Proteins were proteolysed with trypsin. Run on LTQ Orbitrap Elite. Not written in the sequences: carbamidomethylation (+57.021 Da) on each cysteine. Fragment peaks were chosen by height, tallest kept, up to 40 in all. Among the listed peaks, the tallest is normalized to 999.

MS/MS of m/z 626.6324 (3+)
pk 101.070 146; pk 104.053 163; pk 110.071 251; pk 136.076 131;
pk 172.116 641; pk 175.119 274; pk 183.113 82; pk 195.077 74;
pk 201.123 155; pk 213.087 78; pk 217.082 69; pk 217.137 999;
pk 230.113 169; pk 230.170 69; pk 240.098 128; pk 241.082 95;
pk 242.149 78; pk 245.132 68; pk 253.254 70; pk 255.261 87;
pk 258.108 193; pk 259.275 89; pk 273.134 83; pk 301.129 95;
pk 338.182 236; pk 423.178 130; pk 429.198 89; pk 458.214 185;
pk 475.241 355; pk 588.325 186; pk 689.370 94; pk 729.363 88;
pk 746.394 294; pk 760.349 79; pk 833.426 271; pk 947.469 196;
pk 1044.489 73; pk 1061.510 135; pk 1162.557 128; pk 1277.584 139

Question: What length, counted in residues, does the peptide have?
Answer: Number of residues: 16.

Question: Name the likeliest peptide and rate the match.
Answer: MIQEVDTNNSGTIHYR (confidence 99%)

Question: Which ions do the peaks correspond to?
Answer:
mz,ion
175.119,y1
338.182,y2
475.241,y3
588.325,y4
689.370,y5
746.394,y6
833.426,y7
947.469,y8
1061.510,y9
1162.557,y10
1277.584,y11
245.132,b2
458.214,y3-NH3
729.363,y6-NH3
1044.489,y9-NH3
217.137,a2
217.082,int. DT
230.113,int. QE-CO
240.098,int. QE-H2O
242.149,int. IQ
258.108,int. QE
273.134,int. HY-CO
301.129,int. HY
101.070,imm Q
104.053,imm M
110.071,imm H
136.076,imm Y